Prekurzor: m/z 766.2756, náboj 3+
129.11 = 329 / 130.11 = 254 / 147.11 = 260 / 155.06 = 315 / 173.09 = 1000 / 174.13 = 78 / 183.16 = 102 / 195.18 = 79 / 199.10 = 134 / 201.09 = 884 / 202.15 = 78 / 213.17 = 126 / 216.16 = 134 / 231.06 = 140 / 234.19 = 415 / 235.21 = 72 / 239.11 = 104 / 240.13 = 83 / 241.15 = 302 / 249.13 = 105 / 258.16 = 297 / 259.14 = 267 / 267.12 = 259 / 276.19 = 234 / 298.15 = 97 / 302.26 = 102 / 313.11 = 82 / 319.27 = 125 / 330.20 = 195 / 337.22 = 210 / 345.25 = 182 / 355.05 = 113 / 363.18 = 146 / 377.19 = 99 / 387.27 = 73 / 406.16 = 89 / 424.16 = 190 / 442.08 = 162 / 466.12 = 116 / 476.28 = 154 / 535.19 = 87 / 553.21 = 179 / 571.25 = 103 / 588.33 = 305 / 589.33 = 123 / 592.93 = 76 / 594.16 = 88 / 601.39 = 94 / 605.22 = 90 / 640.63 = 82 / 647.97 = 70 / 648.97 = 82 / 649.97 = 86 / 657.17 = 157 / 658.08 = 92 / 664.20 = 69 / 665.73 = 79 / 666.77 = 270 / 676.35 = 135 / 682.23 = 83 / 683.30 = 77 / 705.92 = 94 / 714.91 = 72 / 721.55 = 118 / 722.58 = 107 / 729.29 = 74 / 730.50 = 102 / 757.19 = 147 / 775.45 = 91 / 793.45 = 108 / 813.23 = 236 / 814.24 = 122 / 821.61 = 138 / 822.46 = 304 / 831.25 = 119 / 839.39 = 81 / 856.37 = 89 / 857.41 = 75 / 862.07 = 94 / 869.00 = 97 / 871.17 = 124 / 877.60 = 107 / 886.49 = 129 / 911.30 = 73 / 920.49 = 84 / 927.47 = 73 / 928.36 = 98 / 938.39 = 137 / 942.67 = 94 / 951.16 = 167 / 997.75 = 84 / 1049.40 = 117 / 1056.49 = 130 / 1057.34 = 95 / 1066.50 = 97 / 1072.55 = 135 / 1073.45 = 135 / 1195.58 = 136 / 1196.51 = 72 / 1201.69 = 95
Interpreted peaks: 173.09 a2; 201.09 b2; 234.19 y2; 129.11 y1-H2O; 588.33 y5; 147.11 y1; 330.20 b3; 345.25 y3-H2O; 363.18 y3; 1072.55 y10-H3PO4; 216.16 y2-H2O; 589.33 y5 M+1; 571.25 y5-NH3; 730.50 y13-H3PO4^2; 665.73 y12-H3PO4^2; 592.93 b11^2; 714.91 y12^2
Proposed sequence: AEEEGGS(ph)EEEGSDRS(ph)PQESK, 95%
PTMs: phosphorylation on S7 and phosphorylation on S15
Monoisotopic mass: 2295.8054 Da
Precursor mass error: -0.2 ppm
Explained intensity: 30%
Protein: Neurofilament medium polypeptide (Nefm, P08553)
Protein positions: 709-728
Protein's organism: Mus musculus
Measured neutral mass: 2295.805 Da
Residues whose order the peaks leave open: A1-E2, E4-E8, E9-G11, S12-S15, P16-Q17

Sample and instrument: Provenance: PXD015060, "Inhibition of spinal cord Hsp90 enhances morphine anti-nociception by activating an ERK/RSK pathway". Material from Mus musculus was analysed. Sample conditions: material: spinal cord lysate; extract: SDS-PAGE gel slice, in-gel trypsin digest. The measurements were made on Orbitrap Fusion Lumos. Expect fragment mass errors of up to 0.5 m/z.